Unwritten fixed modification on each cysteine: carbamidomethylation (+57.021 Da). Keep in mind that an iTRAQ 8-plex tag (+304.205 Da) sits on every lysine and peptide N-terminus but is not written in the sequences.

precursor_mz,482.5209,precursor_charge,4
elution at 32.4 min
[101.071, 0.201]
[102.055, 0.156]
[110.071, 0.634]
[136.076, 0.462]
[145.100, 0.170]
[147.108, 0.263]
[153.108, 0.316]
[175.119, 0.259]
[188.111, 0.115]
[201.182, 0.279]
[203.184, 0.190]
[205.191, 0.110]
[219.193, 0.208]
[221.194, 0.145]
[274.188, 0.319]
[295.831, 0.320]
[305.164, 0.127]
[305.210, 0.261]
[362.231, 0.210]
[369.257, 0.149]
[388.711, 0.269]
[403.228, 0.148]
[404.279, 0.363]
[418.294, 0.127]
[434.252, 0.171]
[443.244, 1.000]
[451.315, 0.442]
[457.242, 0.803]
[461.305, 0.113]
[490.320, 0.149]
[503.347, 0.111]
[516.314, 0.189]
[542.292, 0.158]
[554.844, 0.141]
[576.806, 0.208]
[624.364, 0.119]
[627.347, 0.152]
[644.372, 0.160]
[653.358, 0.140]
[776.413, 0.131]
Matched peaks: y1 +R 175.119, y2 +V 274.188, y3 +E 403.228, y4 +L 516.314, y5 +Q 644.372, b1 +R 461.305, b4 +EEG 776.413, b4++ 388.711, b5++ +H 457.242, b5+++ 305.164, b7++ +LG 542.292, y5-NH3 627.347, b8-H2O++ 576.806, Imm-Q 101.071, Imm-E 102.055, Imm-H 110.071, whole tag 305.210
Best candidate: REEGHLGSLQLEVR
Match probability: 99%
Modified residues: only the fixed ones | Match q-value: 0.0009 | Source protein: Ras GTPase-activating protein 4B (LOC102184306, A0A452G8W3) | Residues: 243-256 | Organism: Capra hircus

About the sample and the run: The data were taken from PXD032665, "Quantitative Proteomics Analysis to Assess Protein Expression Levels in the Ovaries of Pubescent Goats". The analysed material came from Capra hircus. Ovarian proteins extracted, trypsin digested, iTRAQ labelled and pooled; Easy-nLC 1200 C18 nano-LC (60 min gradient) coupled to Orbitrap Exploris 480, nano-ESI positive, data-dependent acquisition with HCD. Sample details: strain: Anhui white goat; material: ovary; itraq mix: prepubertal and pubertal ovaries. The proteins were cleaved with trypsin.